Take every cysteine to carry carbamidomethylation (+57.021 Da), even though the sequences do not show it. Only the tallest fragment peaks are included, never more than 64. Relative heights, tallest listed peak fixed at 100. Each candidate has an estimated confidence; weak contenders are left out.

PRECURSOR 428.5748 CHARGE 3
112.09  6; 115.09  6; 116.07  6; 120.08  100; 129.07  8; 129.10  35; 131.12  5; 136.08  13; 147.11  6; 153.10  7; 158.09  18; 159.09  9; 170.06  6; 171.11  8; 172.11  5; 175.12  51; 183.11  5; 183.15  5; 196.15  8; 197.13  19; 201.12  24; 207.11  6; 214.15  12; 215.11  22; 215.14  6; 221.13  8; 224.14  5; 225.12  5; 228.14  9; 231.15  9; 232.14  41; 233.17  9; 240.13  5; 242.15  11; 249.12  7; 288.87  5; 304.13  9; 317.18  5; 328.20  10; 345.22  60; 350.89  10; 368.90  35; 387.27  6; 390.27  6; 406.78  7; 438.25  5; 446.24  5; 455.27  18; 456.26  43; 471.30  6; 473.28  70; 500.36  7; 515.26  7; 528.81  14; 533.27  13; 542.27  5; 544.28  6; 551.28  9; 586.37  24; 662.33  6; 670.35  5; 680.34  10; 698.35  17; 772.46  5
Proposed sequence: KTFSSFLQIGR
How sure: 0.99
Molecular formula: C59H94N16O16; Monoisotopic mass: 1282.7034 Da; Measured neutral mass: 1282.703 Da
Fragment assignments: 175.12 y1 +R, 232.14 y2 +G, 345.22 y3 +I, 473.28 y4 +Q, 586.37 y5 +L, 551.28 b5, 698.35 b6 +F, 158.09 y1-NH3, 215.11 y2-NH3, 328.20 y3-NH3, 455.27 y4-H2O, 456.26 y4-NH3, 446.24 b4-H2O, 533.27 b5-H2O, 680.34 b6-H2O, 670.35 a6, 171.11 internal IG, 214.15 internal LQ-CO, 221.13 internal TF-CO, 242.15 internal LQ, 249.12 internal TF, 112.09 imm R-NH3, 120.08 imm F

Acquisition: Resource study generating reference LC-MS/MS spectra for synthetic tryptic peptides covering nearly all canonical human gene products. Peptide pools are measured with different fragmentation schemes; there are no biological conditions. Sample details: run type: standard. Fragmentation method: HCD. These are synthetic peptides, not a digest.